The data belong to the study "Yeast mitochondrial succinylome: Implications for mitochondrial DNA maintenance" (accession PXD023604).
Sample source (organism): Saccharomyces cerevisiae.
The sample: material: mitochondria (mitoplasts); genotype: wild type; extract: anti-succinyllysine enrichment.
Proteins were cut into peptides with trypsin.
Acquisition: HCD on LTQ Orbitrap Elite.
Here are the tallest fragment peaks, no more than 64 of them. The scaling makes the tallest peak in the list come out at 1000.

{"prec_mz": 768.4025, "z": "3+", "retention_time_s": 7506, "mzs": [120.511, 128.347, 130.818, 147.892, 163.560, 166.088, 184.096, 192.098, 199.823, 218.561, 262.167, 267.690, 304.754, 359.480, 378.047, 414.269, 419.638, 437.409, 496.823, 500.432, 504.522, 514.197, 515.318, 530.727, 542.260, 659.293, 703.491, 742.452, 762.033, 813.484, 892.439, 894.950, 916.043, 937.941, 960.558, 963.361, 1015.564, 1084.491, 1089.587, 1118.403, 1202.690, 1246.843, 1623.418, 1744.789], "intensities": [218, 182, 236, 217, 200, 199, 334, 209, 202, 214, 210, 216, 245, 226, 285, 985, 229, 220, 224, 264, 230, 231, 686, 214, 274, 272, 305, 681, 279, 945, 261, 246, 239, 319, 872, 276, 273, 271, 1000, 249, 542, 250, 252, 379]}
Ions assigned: 414.269 is y4 | 515.318 is y5 | 742.452 is y7 | 813.484 is y8 | 960.558 is y9 | 1089.587 is y10 | 1202.690 is y11 | 894.950 is b15(2+) | 514.197 is b5-NH3 | 1084.491 is b9-NH3 | 542.260 is b9-H2O(2+)
Suggested sequence: SNTNNLQTK[Succinyl]LEFANLTPGLK (low, 40%); or something else (low, 60%)
Observed mass: 2302.186 Da